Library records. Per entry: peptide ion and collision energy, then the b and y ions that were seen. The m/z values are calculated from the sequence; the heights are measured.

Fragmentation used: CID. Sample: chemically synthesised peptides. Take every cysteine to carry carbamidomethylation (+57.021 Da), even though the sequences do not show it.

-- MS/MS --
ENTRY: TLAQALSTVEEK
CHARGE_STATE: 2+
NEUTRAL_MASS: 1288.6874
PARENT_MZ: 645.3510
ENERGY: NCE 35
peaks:
1. 215.139/18 b2
2. 276.155/6 y2
3. 286.176/11 b3
4. 405.198/17 y3
5. 414.235/12 b4
6. 485.272/21 b5
7. 502.767/6 y9^2+
8. 504.266/15 y4
9. 538.285/49 y10^2+
10. 594.827/2 y11^2+
11. 598.356/33 b6
12. 605.314/27 y5
13. 685.388/8 b7
14. 692.346/100 y6
15. 786.436/4 b8
16. 805.430/82 y7
17. 876.467/83 y8
18. 885.504/7 b9
19. 1004.526/38 y9
20. 1014.547/7 b10
21. 1075.563/82 y10
22. 1143.589/7 b11

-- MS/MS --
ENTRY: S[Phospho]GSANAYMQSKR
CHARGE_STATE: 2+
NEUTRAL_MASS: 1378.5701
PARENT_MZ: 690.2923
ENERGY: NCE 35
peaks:
1. 303.214/3 y2
2. 312.059/3 b3
3. 383.096/2 b4
4. 390.246/13 y3
5. 442.226/2 y7^2+
6. 497.139/1 b5
7. 499.248/13 y8^2+
8. 518.305/14 y4
9. 534.766/31 y9^2+
10. 568.176/5 b6
11. 578.282/30 y10^2+
12. 603.236/2 b11^2+
13. 606.793/100 y11^2+
14. 649.345/30 y5
15. 731.240/1 b7
16. 812.408/33 y6
17. 862.280/1 b8
18. 883.445/23 y7
19. 997.488/16 y8
20. 1068.526/5 y9
21. 1205.466/1 b11

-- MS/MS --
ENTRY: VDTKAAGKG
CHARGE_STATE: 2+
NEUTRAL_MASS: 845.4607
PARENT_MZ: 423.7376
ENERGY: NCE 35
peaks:
1. 202.119/5 y5^2+
2. 204.134/7 y2
3. 215.103/14 b2
4. 261.156/16 y3
5. 266.166/7 y6^2+
6. 316.150/16 b3
7. 316.690/100 y7^2+
8. 332.193/23 y4
9. 374.203/21 y8^2+
10. 386.222/34 b8^2+
11. 403.230/71 y5
12. 444.245/7 b4
13. 515.282/11 b5
14. 531.325/45 y6
15. 586.320/16 b6
16. 632.373/27 y7
17. 643.341/14 b7
18. 747.400/7 y8

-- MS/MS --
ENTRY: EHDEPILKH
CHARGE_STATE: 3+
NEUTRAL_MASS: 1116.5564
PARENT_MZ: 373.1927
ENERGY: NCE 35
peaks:
1. 156.077/14 y1
2. 304.619/100 b5^2+
3. 361.161/57 b6^2+
4. 397.256/43 y3
5. 426.235/43 y7^2+
6. 511.178/14 b4

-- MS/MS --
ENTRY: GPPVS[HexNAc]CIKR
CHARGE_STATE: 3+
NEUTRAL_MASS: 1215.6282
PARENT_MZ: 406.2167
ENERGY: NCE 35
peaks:
1. 155.081/7 b2
2. 483.258/3 y6^2+
3. 531.784/100 y7^2+